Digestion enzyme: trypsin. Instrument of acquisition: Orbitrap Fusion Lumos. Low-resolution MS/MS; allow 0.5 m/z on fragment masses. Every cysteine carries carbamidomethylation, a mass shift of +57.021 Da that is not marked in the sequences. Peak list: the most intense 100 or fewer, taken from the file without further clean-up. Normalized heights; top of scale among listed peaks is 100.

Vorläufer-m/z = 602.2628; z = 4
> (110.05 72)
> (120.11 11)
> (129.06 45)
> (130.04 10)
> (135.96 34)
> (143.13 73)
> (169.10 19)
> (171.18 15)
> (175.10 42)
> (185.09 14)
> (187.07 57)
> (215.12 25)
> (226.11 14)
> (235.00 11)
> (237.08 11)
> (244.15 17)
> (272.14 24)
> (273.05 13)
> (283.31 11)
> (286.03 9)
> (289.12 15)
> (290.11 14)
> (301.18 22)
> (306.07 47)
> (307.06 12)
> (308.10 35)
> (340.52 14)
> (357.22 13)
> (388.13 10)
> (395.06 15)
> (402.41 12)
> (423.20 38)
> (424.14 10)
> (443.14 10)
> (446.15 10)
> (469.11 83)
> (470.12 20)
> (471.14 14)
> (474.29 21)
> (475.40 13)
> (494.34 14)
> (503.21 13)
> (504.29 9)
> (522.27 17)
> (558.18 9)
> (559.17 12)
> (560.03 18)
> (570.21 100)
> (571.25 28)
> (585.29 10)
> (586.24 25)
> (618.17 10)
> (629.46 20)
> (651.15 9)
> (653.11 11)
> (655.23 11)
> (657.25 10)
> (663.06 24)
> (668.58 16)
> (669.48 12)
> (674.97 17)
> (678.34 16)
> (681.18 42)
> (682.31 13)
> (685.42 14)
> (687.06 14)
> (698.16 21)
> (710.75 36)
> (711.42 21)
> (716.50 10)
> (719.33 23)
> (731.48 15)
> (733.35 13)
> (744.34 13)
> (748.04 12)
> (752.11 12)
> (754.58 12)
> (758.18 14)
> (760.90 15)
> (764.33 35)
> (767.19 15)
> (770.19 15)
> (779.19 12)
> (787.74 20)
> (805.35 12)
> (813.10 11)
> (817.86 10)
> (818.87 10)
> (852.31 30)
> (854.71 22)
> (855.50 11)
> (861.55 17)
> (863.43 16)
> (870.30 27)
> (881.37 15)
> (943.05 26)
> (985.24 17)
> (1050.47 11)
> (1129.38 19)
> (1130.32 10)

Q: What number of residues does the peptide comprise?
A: A total of 21 residues.

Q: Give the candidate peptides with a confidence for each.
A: VDGLHYFSDDKGSDGDQTYMR
Match confidence: 99%

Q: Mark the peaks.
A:
110.05: H immonium
120.11: F immonium
135.96: Y immonium
175.10: y1
187.07: a2
215.12: b2
272.14: b3
289.12: y2-NH3
306.07: y2
469.11: y3
470.12: y3 iso1
522.27: b5
570.21: y4
571.25: y4 iso1
629.46: y11 2+
657.25: a6
711.42: b13 2+
744.34: y13 2+
787.74: y14 2+
852.31: y7-H2O or y15-H2O 2+
854.71: b16 2+
861.55: y15 2+
870.30: y7
943.05: y16 2+
1129.38: y10
1130.32: y10 iso1

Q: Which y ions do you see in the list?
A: y1, y2, y3, y4, y7, y10, y11, y13, y14, y15 and y16.

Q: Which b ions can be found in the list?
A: b2, b3, b5, b13 and b16.

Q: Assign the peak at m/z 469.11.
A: m/z 469.11, ion y3, the last 3 residues (YMR), charge 1+.

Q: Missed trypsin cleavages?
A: The chain stayed uncut after K11, which makes 1.